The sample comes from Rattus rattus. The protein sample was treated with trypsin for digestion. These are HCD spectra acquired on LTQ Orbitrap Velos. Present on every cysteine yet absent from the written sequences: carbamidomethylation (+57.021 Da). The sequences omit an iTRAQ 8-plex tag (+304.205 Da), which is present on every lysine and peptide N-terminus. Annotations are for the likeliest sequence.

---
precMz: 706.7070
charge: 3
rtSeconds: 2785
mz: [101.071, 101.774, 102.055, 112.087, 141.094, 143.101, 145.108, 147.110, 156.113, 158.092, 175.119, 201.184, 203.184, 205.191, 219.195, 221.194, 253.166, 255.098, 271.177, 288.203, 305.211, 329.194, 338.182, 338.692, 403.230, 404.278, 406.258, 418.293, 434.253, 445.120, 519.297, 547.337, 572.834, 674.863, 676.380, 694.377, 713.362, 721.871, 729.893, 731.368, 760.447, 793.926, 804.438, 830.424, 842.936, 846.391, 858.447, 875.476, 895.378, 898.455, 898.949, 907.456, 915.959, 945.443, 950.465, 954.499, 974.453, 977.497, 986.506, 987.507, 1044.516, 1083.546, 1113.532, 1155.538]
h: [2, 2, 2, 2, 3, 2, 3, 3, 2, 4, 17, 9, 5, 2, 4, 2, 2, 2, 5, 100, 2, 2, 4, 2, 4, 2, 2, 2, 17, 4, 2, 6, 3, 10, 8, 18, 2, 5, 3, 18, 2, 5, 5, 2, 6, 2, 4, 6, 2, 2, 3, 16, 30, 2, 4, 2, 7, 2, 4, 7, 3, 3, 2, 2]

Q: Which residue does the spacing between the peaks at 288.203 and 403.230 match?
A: The step is 115.027; aspartate (D) has residue mass 115.027 and matches it.

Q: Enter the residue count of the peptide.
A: 16 residues long.

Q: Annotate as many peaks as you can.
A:
175.119  y1
288.203  y2
403.230  y3
731.368  y6
846.391  y7
974.453  y9
721.871  y13 2+
842.936  y15 2+
434.253  b1
547.337  b2
676.380  b3
804.438  b4
875.476  b5
572.834  b7 2+
694.377  b10 2+
729.893  b11 2+
793.926  b12 2+
858.447  b13 2+
915.959  b14 2+
158.092  y1-NH3
271.177  y2-NH3
713.362  y6-H2O
1113.532  y10-NH3
406.258  a1
101.071  imm. Q
102.055  imm. E
112.087  imm. R-NH3
305.211  whole tag

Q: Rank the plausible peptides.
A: ELEQAIRGADAQEDLR
Confidence: almost certain, 99%

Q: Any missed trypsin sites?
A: 1 found, after R7.

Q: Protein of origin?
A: Protein kinase C and casein kinase substrate in neurons protein 1 (Pacsin1, Q9Z0W5, Rattus norvegicus), residues 267 to 282.

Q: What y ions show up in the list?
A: y1, y2, y3, y6, y7, y9, y13 and y15.